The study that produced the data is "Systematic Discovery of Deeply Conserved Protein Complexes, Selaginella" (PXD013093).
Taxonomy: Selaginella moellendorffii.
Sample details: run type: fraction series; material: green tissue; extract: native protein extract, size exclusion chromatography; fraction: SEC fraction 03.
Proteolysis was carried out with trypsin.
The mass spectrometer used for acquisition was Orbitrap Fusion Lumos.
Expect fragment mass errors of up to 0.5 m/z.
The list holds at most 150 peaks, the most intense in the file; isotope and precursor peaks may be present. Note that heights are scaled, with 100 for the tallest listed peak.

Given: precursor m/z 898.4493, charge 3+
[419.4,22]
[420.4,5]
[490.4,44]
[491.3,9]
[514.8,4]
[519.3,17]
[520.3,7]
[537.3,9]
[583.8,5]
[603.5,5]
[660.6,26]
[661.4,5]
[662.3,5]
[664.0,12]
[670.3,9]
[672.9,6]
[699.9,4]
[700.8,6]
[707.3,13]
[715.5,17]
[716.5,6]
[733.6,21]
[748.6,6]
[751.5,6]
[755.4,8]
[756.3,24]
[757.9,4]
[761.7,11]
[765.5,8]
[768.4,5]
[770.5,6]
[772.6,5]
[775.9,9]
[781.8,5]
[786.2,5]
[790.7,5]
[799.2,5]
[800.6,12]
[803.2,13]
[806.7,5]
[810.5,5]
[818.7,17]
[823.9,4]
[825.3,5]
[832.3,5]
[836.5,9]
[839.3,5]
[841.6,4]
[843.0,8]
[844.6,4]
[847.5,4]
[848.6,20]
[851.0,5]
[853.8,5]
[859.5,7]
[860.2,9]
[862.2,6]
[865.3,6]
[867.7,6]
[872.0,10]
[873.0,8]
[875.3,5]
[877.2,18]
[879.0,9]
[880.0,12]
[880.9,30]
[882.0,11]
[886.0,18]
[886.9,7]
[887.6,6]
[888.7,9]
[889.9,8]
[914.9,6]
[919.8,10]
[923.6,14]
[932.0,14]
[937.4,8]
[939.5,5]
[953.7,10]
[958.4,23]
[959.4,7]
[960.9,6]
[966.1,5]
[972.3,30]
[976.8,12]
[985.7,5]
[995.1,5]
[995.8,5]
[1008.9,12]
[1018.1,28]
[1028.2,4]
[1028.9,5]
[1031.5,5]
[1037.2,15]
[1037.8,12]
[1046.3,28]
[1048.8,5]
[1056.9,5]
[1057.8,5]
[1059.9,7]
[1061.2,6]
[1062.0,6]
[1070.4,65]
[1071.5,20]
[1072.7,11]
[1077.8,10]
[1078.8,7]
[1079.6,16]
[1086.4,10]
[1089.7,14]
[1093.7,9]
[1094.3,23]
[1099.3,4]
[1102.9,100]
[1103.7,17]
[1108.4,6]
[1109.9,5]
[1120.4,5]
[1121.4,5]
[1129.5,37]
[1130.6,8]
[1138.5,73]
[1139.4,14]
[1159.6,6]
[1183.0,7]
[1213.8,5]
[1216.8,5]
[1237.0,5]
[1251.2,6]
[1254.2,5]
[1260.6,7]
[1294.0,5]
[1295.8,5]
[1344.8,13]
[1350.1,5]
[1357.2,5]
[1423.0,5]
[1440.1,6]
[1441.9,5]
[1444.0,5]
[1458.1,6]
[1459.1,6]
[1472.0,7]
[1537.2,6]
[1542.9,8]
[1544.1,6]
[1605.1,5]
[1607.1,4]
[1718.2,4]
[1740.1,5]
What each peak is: 1102.9: b21++, 1138.5: b22++, 1070.4: y21-H2O++, 490.4: y4+, 1129.5: b22-H2O++, 972.3: y19-H2O++, 1046.3: b20++, 660.6: y6+, 958.4: b18-H2O++, 419.4: y3+, 733.6: b6+, 848.6: b7+, 818.7: y8+, 715.5: b6-H2O+, 1037.2: b20-H2O++, 923.6: y18++, 1089.7: y11+, 803.2: b14++, 1344.8: b12+, 664.0: b12-H2O++, 1008.9: b19-H2O++, 976.8: y10+, 800.6: y8-H2O+, 761.7: y7+, 537.3: b4+, 491.3: y4+ M+1, 1093.7: b21-H2O++, 716.5: b6-H2O+ M+1, 420.4: y3+ M+1, 603.5: y5+, 661.4: y6+ M+1
Plausible peptides:
1. EMLM(+31.99)PVDPNATIIM(+15.99)LGTGTGIAPFR, weak, 55%
2. EM(+31.99)LMPVDPNATIIM(+15.99)LGTGTGIAPFR, very weak, 35%
Neutral mass: 2692.326 Da